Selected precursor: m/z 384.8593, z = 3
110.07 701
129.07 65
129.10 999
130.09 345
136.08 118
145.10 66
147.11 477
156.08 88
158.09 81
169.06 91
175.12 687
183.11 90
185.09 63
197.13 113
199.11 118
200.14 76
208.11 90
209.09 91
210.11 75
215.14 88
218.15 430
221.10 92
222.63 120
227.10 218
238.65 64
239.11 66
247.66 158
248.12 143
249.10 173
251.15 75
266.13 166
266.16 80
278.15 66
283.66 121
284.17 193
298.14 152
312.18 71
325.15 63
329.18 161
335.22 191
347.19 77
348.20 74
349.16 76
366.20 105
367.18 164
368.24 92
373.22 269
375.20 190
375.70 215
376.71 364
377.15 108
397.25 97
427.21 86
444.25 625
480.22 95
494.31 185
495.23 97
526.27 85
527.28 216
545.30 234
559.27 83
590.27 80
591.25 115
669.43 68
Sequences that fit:
1) TQHQVDPEAK - 0.99
PTMs: none
Explained intensity: 42%
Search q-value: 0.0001
Residues whose order the peaks leave open: T1-Q4
Assignments:
110.07	imm H
129.10	y1-H2O
130.09	y1-NH3
147.11	y1
200.14	y2-H2O
218.15	y2
222.63	y4 2+
239.11	b4-H2O 2+
248.12	b4 2+
298.14	internal PEA
329.18	y3-H2O
347.19	y3
349.16	b3-H2O
444.25	y4
480.22	internal HQVD
495.23	b4
559.27	y5

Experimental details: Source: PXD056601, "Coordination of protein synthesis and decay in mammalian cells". The sample was prepared from Mus musculus. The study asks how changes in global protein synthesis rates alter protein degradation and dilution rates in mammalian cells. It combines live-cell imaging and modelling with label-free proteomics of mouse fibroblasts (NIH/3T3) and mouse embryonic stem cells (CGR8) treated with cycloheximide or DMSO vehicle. The sample was digested using trypsin. Spectra were acquired by HCD fragmentation; the instrument was Orbitrap Exploris 480.